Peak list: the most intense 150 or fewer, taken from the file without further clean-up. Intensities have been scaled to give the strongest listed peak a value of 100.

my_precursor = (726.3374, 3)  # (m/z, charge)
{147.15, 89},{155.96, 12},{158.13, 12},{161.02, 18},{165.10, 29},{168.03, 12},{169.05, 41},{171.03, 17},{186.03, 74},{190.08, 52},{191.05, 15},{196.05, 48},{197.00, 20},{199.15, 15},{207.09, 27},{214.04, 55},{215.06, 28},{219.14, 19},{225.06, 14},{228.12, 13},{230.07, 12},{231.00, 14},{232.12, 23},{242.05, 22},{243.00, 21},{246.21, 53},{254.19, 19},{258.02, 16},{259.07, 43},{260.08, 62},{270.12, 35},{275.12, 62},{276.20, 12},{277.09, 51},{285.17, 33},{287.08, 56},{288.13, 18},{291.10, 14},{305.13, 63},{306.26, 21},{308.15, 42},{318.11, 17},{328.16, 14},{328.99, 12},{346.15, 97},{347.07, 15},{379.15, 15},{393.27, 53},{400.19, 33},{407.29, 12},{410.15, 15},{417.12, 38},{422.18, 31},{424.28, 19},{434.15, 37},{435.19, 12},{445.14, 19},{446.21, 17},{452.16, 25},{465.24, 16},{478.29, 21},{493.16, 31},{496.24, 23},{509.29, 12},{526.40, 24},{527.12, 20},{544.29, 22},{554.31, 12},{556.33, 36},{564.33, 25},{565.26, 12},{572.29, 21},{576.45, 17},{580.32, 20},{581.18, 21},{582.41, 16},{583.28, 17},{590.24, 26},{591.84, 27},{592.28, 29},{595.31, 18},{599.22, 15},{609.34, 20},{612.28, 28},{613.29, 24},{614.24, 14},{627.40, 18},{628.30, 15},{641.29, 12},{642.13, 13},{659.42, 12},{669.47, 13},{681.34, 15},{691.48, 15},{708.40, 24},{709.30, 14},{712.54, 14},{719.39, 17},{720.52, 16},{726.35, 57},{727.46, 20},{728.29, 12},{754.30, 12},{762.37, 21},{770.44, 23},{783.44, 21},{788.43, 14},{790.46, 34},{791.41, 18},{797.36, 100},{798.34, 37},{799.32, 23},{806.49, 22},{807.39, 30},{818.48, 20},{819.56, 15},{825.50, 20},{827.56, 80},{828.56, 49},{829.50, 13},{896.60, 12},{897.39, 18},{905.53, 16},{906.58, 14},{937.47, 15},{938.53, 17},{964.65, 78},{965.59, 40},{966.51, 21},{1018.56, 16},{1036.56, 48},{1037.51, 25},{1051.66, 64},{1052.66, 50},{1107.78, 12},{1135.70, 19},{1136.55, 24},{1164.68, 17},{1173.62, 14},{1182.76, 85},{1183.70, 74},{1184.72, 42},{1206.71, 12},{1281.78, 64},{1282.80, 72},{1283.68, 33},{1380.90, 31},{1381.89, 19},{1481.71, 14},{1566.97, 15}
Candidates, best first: {"(+57.02)-C(+57.02)SFC(+57.02)NAVVMSHGTLYFVK": "more likely than not, 75%"}
Precursor neutral mass: 2175.990 Da
Fragment matches: 147.15 y1, 246.21 y2, 393.27 y3, 556.33 y4, 669.47 y5, 770.44 y6, 827.56 y7, 964.65 y8, 1051.66 y9, 526.40 y9^2, 1182.76 y10, 591.84 y10^2, 1281.78 y11, 1380.90 y12, 783.44 y14^2, 305.13 b2, 452.16 b3, 612.28 b4, 797.36 b6, 190.08 a1, 277.09 a2, 424.28 a3, 798.34 b6 M+1, 828.56 y7 M+1, 965.59 y8 M+1, 1052.66 y9 M+1, 1183.70 y10 M+1, 1381.89 y12 M+1

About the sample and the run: The protein sample was treated with trypsin for digestion. MS/MS fragmentation: HCD. Expect fragment mass errors of up to 0.5 m/z.